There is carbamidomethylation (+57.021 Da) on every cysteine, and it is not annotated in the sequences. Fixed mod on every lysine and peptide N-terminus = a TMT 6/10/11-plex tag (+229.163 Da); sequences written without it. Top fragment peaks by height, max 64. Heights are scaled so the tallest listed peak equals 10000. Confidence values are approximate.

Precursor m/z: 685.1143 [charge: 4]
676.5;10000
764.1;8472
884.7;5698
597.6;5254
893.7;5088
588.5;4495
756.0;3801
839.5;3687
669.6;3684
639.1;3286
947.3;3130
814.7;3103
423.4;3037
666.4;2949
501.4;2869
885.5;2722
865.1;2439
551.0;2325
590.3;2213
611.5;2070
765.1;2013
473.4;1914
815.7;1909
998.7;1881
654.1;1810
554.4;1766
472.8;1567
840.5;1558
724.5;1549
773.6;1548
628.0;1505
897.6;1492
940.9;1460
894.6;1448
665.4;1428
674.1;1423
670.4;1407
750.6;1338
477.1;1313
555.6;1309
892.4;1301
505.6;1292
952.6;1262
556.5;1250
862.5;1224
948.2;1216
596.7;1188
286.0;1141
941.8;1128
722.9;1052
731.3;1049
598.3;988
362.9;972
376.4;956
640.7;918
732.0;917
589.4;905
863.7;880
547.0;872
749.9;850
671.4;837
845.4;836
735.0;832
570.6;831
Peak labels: nothing assigned
Rank 1: unidentified

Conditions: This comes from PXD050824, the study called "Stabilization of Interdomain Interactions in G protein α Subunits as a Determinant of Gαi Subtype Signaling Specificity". Organism of origin: Homo sapiens. Proteolytic enzyme: trypsin. Instrument and fragmentation method: Orbitrap Fusion, CID. Fragments were measured at unit resolution, so match them within 0.5 m/z.